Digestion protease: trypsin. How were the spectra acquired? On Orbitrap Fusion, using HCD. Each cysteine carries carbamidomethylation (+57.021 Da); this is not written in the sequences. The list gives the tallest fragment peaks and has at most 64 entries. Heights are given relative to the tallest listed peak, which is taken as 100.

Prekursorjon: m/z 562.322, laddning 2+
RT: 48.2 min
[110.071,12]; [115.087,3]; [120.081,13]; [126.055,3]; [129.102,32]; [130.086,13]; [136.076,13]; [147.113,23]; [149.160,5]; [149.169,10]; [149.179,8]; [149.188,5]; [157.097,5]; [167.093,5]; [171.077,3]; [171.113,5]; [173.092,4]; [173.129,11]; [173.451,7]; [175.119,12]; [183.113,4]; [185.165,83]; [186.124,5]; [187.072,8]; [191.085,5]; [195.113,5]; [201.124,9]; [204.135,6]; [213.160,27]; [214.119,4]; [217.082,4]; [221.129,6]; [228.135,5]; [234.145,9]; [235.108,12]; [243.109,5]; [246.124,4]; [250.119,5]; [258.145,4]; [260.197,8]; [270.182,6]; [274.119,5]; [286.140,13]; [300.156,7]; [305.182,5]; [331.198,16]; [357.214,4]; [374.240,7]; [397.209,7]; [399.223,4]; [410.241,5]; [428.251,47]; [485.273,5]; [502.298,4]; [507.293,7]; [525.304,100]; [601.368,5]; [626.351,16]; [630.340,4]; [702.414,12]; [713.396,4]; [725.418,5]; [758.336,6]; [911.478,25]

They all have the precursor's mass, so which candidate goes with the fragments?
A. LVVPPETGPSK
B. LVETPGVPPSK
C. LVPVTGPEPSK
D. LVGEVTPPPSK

The answer is D.

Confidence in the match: high
Matched peaks: 129.102 -> y1-H2O, 130.086 -> y1-NH3, 147.113 -> y1, 157.097 -> internal VG, 173.129 -> internal VT-CO, 183.113 -> internal VT-H2O, 185.165 -> a2, 187.072 -> internal GE, 195.113 -> internal PP, 201.124 -> internal VT, 213.160 -> b2, 234.145 -> y2, 270.182 -> b3, 286.140 -> internal VGE, 331.198 -> y3, 399.223 -> b4, 410.241 -> y4-H2O, 428.251 -> y4, 507.293 -> y5-H2O, 525.304 -> y5, 626.351 -> y6, 725.418 -> y7, 911.478 -> y9